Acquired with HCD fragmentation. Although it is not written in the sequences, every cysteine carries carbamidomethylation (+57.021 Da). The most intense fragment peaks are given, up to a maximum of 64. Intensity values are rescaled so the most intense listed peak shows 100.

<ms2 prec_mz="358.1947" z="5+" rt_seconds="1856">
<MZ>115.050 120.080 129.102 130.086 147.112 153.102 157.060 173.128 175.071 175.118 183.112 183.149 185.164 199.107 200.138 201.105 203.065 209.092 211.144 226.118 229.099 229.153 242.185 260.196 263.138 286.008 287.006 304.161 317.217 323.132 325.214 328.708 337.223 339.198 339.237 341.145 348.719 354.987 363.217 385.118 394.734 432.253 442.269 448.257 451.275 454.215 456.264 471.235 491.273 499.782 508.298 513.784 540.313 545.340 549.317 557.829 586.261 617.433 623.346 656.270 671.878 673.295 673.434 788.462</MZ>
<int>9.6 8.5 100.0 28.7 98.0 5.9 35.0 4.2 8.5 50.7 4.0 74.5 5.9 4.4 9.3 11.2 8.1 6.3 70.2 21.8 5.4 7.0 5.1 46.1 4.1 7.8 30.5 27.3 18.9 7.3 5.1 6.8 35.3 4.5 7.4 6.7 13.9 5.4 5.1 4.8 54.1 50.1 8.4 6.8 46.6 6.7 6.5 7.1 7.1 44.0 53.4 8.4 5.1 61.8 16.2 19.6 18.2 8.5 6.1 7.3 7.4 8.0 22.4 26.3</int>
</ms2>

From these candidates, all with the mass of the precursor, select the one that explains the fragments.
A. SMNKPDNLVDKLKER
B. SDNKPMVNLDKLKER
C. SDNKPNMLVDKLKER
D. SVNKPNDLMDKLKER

B, that is, SDNKPMVNLDKLKER. Matched fragment ions of the b and y series: 10 for A, 17 for B, 12 for C and 8 for D.

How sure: high
Marked peaks: 175.118: y1 +R; 304.161: y2 +E; 432.253: y3 +K; 545.340: y4 +L; 673.434: y5 +K; 337.223: y5++; 788.462: y6 +D; 394.734: y6++; 451.275: y7++ +L; 508.298: y8++ +N; 339.198: y8+++; 557.829: y9++ +V; 623.346: y10++ +M; 671.878: y11++ +P; 448.257: y11+++; 203.065: b2 +SD; 673.295: b6; 328.708: y5-NH3++; 442.269: y7-H2O++; 499.782: y8-NH3++; 549.317: y9-NH3++; 656.270: b6-NH3; 175.071: a2; 201.105: internal PM-CO; 229.099: internal PM; 242.185: internal KL; 456.264: internal KPMV; 471.235: internal NKPM